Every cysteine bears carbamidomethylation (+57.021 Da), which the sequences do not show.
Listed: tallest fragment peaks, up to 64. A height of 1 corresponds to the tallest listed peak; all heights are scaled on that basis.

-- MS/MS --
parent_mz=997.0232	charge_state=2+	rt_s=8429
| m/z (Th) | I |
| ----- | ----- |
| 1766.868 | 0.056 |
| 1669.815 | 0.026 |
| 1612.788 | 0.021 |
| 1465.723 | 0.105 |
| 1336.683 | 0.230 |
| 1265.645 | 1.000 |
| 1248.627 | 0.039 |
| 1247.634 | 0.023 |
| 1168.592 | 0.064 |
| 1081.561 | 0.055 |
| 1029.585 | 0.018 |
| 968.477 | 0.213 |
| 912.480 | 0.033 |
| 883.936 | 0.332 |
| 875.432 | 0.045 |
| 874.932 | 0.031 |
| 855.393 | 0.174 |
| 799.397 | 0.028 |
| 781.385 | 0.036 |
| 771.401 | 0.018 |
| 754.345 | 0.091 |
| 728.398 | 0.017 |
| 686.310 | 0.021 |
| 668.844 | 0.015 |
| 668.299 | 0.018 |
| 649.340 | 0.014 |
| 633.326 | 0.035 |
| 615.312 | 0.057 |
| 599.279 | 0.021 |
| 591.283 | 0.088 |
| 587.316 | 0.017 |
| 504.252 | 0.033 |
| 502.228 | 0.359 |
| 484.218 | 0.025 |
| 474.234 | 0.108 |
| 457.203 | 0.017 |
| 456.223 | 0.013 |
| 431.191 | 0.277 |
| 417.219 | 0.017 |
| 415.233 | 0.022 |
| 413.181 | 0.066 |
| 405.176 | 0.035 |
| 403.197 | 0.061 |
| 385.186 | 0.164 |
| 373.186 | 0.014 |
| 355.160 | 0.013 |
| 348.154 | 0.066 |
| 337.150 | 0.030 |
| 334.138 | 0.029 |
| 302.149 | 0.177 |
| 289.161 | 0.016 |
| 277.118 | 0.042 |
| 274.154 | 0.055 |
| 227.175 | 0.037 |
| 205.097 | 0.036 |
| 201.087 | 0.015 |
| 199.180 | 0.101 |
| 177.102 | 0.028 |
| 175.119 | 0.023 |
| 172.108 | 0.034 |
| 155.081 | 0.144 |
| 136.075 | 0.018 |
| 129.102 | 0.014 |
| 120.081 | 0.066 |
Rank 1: LIPGFEAPSILTYSSQNR - 99%
PTMs: none
Mass error: +0.1 ppm
Cleavages seen: 16 of 17
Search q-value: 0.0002
Marked peaks: 120.081: Imm-F, 136.075: Imm-Y, 155.081: internal-PG, 175.119: y1, 177.102: internal-GF-CO, 199.180: a2, 201.087: internal-EA, 205.097: internal-GF, 227.175: b2, 277.118: internal-FE, 289.161: y2, 302.149: internal-PGF, 334.138: internal-GFE, 348.154: internal-FEA, 405.176: internal-GFEA, 415.233: internal-IPGF, 417.219: y3, 431.191: internal-PGFE, 502.228: internal-PGFEA, 504.252: y4, 591.283: y5, 599.279: internal-PGFEAP, 633.326: y11^2+, 668.844: y12^2+, 728.398: b7, 754.345: y6, 855.393: y7, 874.932: y16-H2O^2+, 875.432: y16-NH3^2+, 883.936: y16^2+, 912.480: b9, 968.477: y8, 1081.561: y9, 1168.592: y10, 1247.634: y11-H2O, 1248.627: y11-NH3, 1265.645: y11, 1336.683: y12, 1465.723: y13, 1612.788: y14, 1669.815: y15, 1766.868: y16

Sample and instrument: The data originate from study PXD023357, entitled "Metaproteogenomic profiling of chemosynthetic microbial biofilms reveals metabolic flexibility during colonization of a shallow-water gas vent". Sample details: organism: microbial mat metagenome (Epsilon- and Gammaproteobacteria); material: filamentous microbial biofilm; setting: shallow-water marine gas vent, about 3 m depth; extract: total protein, Laemmli buffer and urea, in-gel trypsin digest; method: label-free nanoLC-MS/MS, C18, Q Exactive HF, data-dependent acquisition. The digesting enzyme was trypsin.